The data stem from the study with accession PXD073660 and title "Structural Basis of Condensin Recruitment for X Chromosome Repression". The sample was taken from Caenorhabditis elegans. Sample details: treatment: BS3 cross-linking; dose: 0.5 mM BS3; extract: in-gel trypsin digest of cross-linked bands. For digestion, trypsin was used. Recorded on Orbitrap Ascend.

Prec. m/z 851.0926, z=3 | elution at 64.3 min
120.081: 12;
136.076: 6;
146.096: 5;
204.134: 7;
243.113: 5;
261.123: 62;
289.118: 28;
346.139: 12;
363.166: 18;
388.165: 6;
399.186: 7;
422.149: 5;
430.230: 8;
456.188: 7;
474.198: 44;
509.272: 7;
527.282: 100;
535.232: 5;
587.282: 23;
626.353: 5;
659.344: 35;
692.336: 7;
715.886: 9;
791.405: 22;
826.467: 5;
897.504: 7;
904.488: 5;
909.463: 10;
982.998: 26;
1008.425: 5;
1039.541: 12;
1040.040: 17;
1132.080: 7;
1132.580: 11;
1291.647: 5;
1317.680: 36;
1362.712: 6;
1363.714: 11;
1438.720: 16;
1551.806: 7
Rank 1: [Delta:H(2)C(2)]-DFGQIFNC[Carbamidomethyl]LLPDAHASLVPPEGK, probability 85%
PTMs: an acetaldehyde adduct on the N-terminus and carbamidomethylation on C8; Precursor mass error: -0.7 ppm; Share of listed intensity explained: 81%; Protein: Mitotic chromosome and X-chromosome-associated protein mix-1 (mix-1, Q09591)
Ions assigned:
120.081  F immonium
204.134  y2
261.123  a2
289.118  b2
346.139  b3
388.165  internal NC[Carbamidomethyl]L
422.149  internal FNC[Carbamidomethyl]
430.230  y4
456.188  b4-18
474.198  b4
509.272  y5-18
527.282  y5
535.232  internal IFNC[Carbamidomethyl]
587.282  b5
626.353  y6
659.344  y13^2+
715.886  y14^2+
826.467  y8
897.504  y9
909.463  y17^2+
982.998  y18^2+
1008.425  b8
1039.541  y19^2+
1040.040  y19^2+ M+1
1132.080  y21^2+
1132.580  y21^2+ M+1
1317.680  y13